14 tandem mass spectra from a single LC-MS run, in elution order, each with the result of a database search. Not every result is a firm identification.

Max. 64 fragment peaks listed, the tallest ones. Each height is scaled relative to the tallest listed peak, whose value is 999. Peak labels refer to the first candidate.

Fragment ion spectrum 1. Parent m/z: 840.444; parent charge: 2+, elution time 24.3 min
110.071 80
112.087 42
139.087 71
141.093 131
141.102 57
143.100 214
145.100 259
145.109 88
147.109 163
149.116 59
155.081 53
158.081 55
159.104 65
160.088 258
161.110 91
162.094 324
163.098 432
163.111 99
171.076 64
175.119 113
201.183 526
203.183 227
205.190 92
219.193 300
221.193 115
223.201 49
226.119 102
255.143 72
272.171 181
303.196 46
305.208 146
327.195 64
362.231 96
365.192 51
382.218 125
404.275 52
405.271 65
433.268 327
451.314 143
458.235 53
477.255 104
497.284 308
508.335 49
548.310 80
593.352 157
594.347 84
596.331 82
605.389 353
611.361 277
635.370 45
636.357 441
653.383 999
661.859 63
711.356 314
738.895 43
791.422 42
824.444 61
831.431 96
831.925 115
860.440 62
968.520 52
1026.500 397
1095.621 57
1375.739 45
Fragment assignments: y1 (175.119), y2 (272.171), y5 (653.383), y5²⁺ (327.195), y8 (968.520), b1 (433.268), b2 (596.331), b3 (711.356), b4 (824.444), b6 (1026.500), y2-NH3 (255.143), y5-NH3 (636.357), a1 (405.271), parent-NH3²⁺ (831.431), internal-PQR (382.218), R-NH3 immonium (112.087), parent-NH3²⁺ 13C (831.925)
Possible sequences:
1. (+304.21)-QYDISDPQRPR picked at isotope +1	confident

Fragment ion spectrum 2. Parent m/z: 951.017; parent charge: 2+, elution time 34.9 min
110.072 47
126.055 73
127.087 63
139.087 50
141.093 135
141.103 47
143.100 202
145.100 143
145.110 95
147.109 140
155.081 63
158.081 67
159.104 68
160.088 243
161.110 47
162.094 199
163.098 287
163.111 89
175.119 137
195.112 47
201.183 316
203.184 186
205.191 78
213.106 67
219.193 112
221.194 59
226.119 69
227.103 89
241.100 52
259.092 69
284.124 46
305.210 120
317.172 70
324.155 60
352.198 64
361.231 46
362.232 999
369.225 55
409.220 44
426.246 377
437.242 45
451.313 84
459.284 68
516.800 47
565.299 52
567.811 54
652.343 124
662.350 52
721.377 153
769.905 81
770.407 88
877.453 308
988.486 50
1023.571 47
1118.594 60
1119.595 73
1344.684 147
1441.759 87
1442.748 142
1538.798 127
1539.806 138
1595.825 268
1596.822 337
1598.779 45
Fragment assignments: y1 (175.119), y3 (369.225), y4 (426.246), y6 (652.343), y8 (877.453), y10 (1118.594), y12 (1344.684), y13 (1441.759), y13²⁺ (721.377), y14 (1538.798), y14²⁺ (769.905), b1 (362.232), b2 (459.284), b7 (1023.571), y3-NH3 (352.198), y4-NH3 (409.220), y9-NH3 (988.486), internal-PEG (284.124), internal-PPE (324.155), internal-PPEL (437.242), internal-PPELQ (565.299), internal-PPPELQ (662.350), cleaved tag (305.210), y14²⁺ 13C (770.407), y10 13C (1119.595), y14 13C (1539.806)
Possible sequences:
1. (+304.21)-GPPPELQPQPEGPPR picked at isotope +1	confident

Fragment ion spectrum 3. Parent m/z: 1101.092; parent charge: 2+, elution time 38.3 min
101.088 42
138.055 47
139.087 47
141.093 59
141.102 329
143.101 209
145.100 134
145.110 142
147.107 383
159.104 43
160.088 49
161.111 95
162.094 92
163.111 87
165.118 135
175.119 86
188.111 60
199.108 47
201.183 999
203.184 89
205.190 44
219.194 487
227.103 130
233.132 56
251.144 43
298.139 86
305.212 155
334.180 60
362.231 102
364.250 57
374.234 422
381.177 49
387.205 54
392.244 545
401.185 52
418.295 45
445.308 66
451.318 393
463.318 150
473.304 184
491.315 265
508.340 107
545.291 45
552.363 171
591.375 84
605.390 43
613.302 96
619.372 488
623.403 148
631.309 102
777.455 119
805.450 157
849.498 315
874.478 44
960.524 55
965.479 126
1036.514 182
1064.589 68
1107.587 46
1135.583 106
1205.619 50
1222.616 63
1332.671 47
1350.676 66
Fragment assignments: y1 (451.318), y2 (552.363), y3 (623.403), y5 (849.498), y7 (1064.589), b1 (392.244), b2 (491.315), b3 (619.372), b4 (805.450), b5 (965.479), b6 (1036.514), b7 (1135.583), b8 (1222.616), b9 (1350.676), y3-H2O (605.390), y6-NH3 (960.524), b2-H2O (473.304), b9-H2O (1332.671), a1 (364.250), a2 (463.318), a3 (591.375), a4 (777.455), a7 (1107.587), internal-PEA (298.139), cleaved tag (305.212)
Possible sequences:
1. (+304.21)-SVQWC(+57.02)AVSQPEATK(+304.21) picked at isotope +2	confident

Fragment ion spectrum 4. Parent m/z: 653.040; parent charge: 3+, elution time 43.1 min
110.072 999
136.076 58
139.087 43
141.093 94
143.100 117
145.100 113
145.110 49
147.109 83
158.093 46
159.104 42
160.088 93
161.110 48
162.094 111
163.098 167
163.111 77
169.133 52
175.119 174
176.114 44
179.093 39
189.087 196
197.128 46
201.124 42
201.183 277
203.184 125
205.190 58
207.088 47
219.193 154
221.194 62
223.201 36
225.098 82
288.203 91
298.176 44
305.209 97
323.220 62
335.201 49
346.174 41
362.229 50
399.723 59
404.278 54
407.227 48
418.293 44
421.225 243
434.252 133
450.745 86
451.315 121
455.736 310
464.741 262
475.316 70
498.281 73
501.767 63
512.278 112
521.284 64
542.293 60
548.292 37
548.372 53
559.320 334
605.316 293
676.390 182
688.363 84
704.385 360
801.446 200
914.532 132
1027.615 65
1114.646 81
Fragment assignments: y1 (175.119), y5 (559.320), y6 (688.363), y7 (801.446), y8 (914.532), y9 (1027.615), y10 (1114.646), b1 (434.252), b2 (548.292), b3 (605.316), b4 (704.385), b5²⁺ (421.225), b6²⁺ (464.741), b7²⁺ (521.284), y1-NH3 (158.093), y3-NH3 (346.174), y5-NH3 (542.293), b6-H2O²⁺ (455.736), b7-H2O²⁺ (512.278), a4 (676.390), internal-PV-CO (169.133), internal-TS (189.087), internal-PV (197.128), internal-SL (201.124), internal-HS-H2O (207.088), internal-HS (225.098), internal-PVT (298.176), H immonium (110.072)
Possible sequences:
1. (+304.21)-ENGVHSLIIEPVTSR picked at isotope +2	fairly confident

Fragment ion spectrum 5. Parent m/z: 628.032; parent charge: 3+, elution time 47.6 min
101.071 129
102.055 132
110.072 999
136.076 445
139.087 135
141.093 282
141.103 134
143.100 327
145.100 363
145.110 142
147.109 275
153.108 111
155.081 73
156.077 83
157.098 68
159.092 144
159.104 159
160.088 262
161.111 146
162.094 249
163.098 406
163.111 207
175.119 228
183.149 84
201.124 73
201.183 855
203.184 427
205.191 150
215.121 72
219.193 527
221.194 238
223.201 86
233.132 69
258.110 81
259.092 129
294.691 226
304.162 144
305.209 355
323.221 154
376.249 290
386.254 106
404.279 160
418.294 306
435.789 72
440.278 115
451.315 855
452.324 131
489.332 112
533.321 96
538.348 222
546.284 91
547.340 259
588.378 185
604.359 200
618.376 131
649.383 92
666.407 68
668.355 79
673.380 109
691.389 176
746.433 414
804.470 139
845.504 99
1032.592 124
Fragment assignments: y1 (451.315), y2 (538.348), y3 (666.407), b1 (418.294), b2 (547.340), b3 (618.376), b4 (746.433), b5 (845.504), y3-NH3 (649.383), Q immonium (101.071), E immonium (102.055), cleaved tag (305.209)
Possible sequences:
1. (+304.21)-LEAQVQELQSK(+304.21) picked at isotope +1	fairly confident

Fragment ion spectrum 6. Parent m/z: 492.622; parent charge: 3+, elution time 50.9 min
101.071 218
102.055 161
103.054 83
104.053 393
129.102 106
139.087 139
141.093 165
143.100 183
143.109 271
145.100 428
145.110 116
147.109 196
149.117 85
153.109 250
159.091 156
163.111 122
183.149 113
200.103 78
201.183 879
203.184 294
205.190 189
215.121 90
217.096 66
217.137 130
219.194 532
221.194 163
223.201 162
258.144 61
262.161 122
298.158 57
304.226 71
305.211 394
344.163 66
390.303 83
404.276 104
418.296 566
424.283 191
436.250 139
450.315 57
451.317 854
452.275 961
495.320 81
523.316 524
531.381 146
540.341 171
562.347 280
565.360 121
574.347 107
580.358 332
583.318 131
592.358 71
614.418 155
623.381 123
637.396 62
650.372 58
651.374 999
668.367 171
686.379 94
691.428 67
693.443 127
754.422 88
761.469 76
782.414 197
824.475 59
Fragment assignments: y1 (451.317), y2 (580.358), y3 (693.443), y4 (824.475), b1 (452.275), b2 (523.316), b3 (651.374), b4 (782.414), y2-H2O (562.347), a1 (424.283), a2 (495.320), a3 (623.381), a4 (754.422), Q immonium (101.071), E immonium (102.055), M immonium (104.053), cleaved tag (305.211)
Possible sequences:
1. (+304.21)-FAQMLEK(+304.21) picked at isotope +1	confident

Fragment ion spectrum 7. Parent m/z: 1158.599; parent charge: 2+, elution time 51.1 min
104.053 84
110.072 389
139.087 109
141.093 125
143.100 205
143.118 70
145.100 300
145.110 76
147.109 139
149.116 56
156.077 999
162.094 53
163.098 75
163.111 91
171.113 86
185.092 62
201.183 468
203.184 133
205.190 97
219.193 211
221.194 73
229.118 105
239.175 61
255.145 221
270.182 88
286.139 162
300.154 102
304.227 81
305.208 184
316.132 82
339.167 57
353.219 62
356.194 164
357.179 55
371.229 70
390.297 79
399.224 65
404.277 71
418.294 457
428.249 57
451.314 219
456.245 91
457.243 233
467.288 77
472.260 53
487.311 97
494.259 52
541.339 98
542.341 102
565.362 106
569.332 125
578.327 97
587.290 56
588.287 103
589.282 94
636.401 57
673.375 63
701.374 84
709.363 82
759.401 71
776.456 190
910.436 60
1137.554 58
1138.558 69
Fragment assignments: y1 (451.314), y2 (565.362), y4 (776.456), b1 (418.294), b2 (578.327), b3 (709.363), b6 (910.436), b8 (1137.554), a1 (390.297), M immonium (104.053), b8 13C (1138.558)
Possible sequences:
1. (+304.21)-LC(+57.02)MGSGLNLC(+57.02)EPNNK(+304.21) picked at isotope +1	confident

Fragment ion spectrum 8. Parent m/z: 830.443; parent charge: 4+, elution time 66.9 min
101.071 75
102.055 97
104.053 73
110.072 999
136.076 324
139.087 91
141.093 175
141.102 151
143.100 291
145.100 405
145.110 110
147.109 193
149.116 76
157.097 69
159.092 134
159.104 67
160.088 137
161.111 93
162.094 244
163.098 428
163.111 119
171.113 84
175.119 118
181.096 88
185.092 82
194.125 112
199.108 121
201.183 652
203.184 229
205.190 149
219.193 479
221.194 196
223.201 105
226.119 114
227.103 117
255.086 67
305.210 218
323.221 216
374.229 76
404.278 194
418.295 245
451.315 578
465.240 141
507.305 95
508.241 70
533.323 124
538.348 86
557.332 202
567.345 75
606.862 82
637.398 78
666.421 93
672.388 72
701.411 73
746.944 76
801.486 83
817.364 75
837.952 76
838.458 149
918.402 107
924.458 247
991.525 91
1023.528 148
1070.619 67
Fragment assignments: y1 (175.119), y4 (508.241), y7 (817.364), y8 (918.402), b1 (404.278), b2 (567.345), b3 (666.421), b6 (1070.619), b12²⁺ (837.952), internal-PAG (226.119), Q immonium (101.071), E immonium (102.055), H immonium (110.072), Y immonium (136.076), b12²⁺ 13C (838.458)
Possible sequences:
1. (+304.21)-VYVYLQHPAGIEPTPTLTLTGHDEFGR picked at isotope +3	tentative

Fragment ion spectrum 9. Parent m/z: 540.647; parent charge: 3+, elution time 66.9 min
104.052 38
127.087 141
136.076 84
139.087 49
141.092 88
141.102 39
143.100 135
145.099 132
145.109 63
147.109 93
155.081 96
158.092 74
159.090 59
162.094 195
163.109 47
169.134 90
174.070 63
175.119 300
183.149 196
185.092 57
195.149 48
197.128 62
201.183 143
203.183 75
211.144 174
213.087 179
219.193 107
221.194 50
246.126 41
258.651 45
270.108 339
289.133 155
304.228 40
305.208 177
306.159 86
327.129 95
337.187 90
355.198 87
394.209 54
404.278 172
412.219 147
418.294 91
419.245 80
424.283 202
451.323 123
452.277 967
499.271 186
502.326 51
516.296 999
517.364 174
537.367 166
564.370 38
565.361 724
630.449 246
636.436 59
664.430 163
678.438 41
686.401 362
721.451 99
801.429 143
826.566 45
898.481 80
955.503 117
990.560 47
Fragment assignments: y1 (175.119), y2 (306.159), y3 (419.245), y4 (516.296), y4²⁺ (258.651), y6 (686.401), y7 (801.429), y8 (898.481), y9 (955.503), b1 (452.277), b2 (565.361), b3 (664.430), b4 (721.451), b7 (990.560), y1-NH3 (158.092), y2-NH3 (289.133), y4-NH3 (499.271), a1 (424.283), a2 (537.367), a3 (636.436), internal-GP-CO (127.087), internal-GP (155.081), internal-IP-CO (183.149), internal-PD-CO (185.092), internal-IP (211.144), internal-PD (213.087), internal-GPD (270.108), internal-GPDG (327.129), M immonium (104.052)
Possible sequences:
1. (+304.21)-FLVGPDGIPIMR picked at isotope +1	confident

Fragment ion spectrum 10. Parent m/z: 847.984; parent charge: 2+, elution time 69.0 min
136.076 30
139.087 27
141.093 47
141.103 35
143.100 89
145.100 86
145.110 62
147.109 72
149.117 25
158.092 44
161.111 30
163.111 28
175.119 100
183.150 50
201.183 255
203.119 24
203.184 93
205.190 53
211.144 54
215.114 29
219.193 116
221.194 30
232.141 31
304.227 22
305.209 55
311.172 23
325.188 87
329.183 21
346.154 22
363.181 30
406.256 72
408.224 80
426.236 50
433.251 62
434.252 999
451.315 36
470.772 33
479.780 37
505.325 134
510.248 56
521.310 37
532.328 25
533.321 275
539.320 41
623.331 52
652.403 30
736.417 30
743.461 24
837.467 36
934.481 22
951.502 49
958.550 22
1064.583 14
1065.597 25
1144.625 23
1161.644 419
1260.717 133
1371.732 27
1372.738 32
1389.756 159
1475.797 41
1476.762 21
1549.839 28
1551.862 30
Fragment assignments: y1 (175.119), y2 (232.141), y3 (363.181), y4 (510.248), y5 (623.331), y6 (736.417), y7 (837.467), y8 (951.502), y9 (1064.583), y10 (1161.644), y11 (1260.717), b1 (434.252), b2 (533.321), b4 (743.461), b6 (958.550), y1-NH3 (158.092), y2-NH3 (215.114), y3-NH3 (346.154), y8-NH3 (934.481), y10-NH3 (1144.625), a1 (406.256), a2 (505.325), internal-PL-CO (183.150), internal-PL (211.144), internal-LNT-H2O (311.172), internal-PLN (325.188), internal-LNT (329.183), internal-PLNT (426.236), internal-PLNTI (539.320), internal-PLNTII (652.403)
Possible sequences:
1. (+304.21)-EVPLNTIIFMGR picked at isotope +1	confident

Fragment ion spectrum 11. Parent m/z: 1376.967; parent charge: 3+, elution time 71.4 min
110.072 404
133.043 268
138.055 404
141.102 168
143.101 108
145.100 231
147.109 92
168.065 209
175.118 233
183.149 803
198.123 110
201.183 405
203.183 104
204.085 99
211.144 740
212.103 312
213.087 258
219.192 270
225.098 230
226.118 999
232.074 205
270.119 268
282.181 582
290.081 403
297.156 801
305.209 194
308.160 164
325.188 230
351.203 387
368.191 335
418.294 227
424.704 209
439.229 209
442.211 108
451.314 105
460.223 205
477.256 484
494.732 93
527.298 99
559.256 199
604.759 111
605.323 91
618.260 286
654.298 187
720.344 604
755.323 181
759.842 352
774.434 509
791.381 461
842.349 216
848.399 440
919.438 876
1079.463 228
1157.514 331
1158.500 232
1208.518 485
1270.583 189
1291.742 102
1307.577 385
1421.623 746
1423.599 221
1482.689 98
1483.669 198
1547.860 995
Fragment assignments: y2 (270.119), y6 (618.260), y7 (755.323), y8 (842.349), y11 (1157.514), y12 (1270.583), y14 (1482.689), b2 (477.256), b3 (605.323), b4 (720.344), b5 (791.381), b6 (848.399), b7 (919.438), b8 (1079.463), b9 (1208.518), b10 (1307.577), b11 (1421.623), internal-PLA (282.181), internal-PQA (297.156), internal-NPL (325.188), internal-PQAA (368.191), internal-PQAAA (439.229), internal-PLAC(+57.02) (442.211), H immonium (110.072), C(cam) immonium (133.043), cleaved tag (305.209)
Possible sequences:
1. (+304.21)-GDQDAGAC(+57.02)EVNPLAC(+57.02)LPQAAAC(+57.02)APDLPAFSHGGFSHN picked at isotope +2	fairly confident

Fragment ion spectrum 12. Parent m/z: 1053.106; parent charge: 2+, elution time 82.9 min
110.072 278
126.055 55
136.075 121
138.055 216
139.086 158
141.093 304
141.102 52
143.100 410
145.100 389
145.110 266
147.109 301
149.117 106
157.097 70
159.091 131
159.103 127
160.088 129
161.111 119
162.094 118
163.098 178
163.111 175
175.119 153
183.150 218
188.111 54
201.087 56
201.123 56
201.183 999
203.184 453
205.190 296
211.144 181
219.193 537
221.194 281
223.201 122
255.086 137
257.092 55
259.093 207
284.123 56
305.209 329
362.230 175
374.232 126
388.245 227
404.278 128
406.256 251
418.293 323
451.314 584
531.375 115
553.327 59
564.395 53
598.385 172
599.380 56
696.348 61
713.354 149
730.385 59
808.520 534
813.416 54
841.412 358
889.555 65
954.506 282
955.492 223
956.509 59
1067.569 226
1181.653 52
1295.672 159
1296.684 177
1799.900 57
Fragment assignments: y1 (451.314), y2 (598.385), y4 (808.520), b1 (406.256), b2 (553.327), b3 (713.354), b4 (841.412), b5 (954.506), b6 (1067.569), b8 (1295.672), a4 (813.416), cleaved tag (305.209), b8 13C (1296.684)
Possible sequences:
1. (+304.21)-TFC(+57.02)QLILDPIFK(+304.21) picked at isotope +2	confident

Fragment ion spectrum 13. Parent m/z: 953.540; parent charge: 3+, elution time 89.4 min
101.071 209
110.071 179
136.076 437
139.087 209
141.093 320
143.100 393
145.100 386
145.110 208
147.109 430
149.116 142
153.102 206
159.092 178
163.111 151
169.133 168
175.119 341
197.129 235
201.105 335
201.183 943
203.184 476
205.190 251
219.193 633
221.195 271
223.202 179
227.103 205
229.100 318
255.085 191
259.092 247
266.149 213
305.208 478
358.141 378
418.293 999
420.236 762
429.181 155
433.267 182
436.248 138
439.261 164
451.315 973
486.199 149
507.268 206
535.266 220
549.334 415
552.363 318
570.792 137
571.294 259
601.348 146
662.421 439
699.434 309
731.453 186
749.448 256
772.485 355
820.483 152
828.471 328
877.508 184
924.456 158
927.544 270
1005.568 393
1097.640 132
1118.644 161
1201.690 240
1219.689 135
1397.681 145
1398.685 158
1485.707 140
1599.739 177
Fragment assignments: y1 (451.315), y2 (552.363), y3 (699.434), y4 (828.471), y5 (927.544), y7 (1097.640), b1 (418.293), b2 (549.334), b3 (662.421), b4 (749.448), b5 (820.483), b6 (877.508), b7 (1005.568), b8 (1118.644), b9 (1219.689), b9-H2O (1201.690), internal-PME (358.141), internal-PMEAG (486.199), Q immonium (101.071), cleaved tag (305.208)
Possible sequences:
1. (+304.21)-LMISAGQLTLPMEAGLVEFTK(+304.21) picked at isotope +1	confident

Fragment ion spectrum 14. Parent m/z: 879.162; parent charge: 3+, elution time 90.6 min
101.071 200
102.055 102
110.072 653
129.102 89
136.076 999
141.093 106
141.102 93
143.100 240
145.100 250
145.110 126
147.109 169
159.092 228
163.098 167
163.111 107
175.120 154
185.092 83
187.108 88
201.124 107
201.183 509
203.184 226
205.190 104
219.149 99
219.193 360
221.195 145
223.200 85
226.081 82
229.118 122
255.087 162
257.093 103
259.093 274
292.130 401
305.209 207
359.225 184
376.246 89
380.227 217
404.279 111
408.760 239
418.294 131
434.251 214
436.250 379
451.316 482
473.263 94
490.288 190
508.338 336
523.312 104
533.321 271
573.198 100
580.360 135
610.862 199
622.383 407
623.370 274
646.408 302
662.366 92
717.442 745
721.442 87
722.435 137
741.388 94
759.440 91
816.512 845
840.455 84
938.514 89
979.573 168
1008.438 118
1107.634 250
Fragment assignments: y1 (451.316), y2 (508.338), y3 (622.383), y4 (721.442), b1 (434.251), b2 (533.321), b3 (646.408), b4 (717.442), b5 (816.512), b6 (979.573), b7 (1107.634), Q immonium (101.071), E immonium (102.055), Y immonium (136.076), cleaved tag (305.209)
Possible sequences:
1. (+304.21)-EVIAVYQLFVETTDVNGK(+304.21) picked at isotope +2	leaning
2. (+304.21)-EVIAVYQLFVETTDVN(+0.98)GK(+304.21) picked at isotope +1	doubtful
The 1 Da shift has two readings: isotope or deamidation.

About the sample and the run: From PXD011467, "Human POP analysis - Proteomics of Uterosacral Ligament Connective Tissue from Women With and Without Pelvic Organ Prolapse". organism=Homo sapiens. The enzyme used for digestion was trypsin. Which instrument? Q Exactive.